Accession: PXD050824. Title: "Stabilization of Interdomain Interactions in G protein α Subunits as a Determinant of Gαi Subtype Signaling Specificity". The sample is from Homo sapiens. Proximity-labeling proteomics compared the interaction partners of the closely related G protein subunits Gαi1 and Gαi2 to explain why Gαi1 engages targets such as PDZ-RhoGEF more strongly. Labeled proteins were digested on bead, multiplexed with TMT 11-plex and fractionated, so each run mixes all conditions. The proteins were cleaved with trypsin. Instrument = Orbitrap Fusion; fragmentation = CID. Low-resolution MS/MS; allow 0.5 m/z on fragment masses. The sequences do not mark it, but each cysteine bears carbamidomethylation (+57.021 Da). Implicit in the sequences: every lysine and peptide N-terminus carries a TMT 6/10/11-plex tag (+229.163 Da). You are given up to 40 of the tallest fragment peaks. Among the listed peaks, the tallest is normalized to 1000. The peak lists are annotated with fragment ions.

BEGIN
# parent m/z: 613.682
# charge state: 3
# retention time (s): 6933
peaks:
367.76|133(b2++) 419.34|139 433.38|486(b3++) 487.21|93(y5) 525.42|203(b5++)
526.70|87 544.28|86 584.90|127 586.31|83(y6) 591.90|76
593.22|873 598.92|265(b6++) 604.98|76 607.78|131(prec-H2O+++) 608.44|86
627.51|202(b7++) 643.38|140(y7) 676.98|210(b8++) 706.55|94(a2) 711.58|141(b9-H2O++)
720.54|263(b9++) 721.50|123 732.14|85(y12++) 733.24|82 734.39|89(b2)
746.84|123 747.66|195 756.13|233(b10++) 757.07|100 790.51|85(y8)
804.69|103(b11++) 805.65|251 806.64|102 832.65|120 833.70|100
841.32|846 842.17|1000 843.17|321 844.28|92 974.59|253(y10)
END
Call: FKMPSFGVSAPGR
Est. probability: 0.99
Lower-ranked matches: none found
Elemental formula: C79[13C]8H137N19[15N]2O20S
Share of listed intensity explained: 40%
Bonds covered: 10 of 12
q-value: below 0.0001
Taxon: Homo sapiens
Order not fixed by the main ion series: P4-S5, G12-R13